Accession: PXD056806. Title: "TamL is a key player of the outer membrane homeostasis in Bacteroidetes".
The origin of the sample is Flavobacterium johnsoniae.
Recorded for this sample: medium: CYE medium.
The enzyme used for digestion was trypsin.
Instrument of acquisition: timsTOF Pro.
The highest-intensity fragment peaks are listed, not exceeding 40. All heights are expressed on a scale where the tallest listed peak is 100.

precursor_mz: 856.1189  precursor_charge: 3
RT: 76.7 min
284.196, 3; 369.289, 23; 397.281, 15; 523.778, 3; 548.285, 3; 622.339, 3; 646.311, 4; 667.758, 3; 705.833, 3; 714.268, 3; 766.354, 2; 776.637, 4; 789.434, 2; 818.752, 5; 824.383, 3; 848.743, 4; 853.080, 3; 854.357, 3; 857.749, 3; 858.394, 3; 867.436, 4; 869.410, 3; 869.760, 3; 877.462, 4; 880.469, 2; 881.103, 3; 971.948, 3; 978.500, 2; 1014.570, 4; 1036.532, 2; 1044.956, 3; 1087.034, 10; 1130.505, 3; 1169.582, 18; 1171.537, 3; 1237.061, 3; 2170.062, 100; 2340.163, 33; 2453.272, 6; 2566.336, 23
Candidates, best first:
1. ILGIPDEFIEHGTVQQLQQLC[Carbamidomethyl]K: probable
Modified residues: carbamidomethylation on C21
Formula: C114H184N30O35S
Matched intensity: 63%
Cleavages seen: 6 of 21
Protein's organism: Flavobacterium johnsoniae
Observed mass: 2565.335 Da
Residues the ladder does not order: P5-Q16, L17-Q18, Q19-K22
Fragment assignments:
- y_18, 2170.062
- y_20, 2340.163
- a_4, 369.289
- p, 2566.336
- b_4, 397.281
- y_21, 2453.272
- y_4, 548.285
- b_3, 284.196
- y_6, 789.434